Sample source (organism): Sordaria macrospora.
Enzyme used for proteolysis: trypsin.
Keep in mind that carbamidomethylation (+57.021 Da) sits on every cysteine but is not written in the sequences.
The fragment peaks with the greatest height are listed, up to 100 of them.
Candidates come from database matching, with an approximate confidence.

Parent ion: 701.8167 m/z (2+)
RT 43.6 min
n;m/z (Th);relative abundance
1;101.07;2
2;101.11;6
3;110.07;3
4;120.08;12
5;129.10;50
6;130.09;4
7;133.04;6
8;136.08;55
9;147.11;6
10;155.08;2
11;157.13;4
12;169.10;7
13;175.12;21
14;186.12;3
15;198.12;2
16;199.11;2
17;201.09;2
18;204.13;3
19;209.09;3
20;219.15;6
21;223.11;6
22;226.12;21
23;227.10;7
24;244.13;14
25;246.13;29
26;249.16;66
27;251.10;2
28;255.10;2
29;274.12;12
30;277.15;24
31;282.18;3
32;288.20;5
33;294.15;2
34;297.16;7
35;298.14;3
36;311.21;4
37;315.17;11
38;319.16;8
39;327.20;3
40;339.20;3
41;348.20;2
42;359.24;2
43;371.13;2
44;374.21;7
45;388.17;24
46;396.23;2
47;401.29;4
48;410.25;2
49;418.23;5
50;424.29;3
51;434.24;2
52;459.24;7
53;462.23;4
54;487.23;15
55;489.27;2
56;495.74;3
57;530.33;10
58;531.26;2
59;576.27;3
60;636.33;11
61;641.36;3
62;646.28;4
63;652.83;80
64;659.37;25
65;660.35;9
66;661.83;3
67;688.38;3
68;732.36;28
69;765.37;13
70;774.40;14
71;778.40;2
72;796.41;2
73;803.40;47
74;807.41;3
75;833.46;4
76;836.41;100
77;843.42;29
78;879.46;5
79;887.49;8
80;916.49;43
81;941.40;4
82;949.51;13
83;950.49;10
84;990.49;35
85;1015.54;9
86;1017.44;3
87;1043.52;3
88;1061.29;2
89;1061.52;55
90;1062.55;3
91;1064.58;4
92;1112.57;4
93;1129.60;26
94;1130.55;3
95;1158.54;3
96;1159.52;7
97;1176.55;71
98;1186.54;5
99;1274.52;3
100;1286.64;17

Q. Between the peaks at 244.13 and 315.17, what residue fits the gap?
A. The two peaks differ by 71.04; this matches alanine (A), residue mass 71.04.

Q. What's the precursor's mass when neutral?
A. Applying (m/z − 1.00728) × 2 yields 1401.619 Da.

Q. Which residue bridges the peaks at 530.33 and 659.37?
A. Observed 129.04, residue mass 129.04, matched to glutamate (E).

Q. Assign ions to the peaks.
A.
  175.12 y1
  288.20 y2
  401.29 y3
  530.33 y4
  659.37 y5
  774.40 y6
  941.40 y7
  1159.52 y9
  1274.52 y10
  244.13 b2
  315.17 b3
  462.23 b4
  641.36 y5-H2O
  843.42 y7-H3PO4
  990.49 y8-H3PO4
  495.74 y8-H3PO4^2+
  1061.52 y9-H3PO4
  1176.55 y10-H3PO4
  226.12 b2-H2O
  227.10 b2-NH3
  297.16 b3-H2O
  298.14 b3-NH3
  531.26 b5-H3PO4
  646.28 b6-H3PO4
  388.17 b7-H3PO4^2+
  1017.44 b9-H3PO4
  1130.55 b10-H3PO4
  101.11 a1
  434.24 a4
  652.83 parent-H3PO4^2+
  120.08 imm. F

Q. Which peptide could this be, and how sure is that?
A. KDAFS[+79.9663]DEEIIR
Confidence: almost certain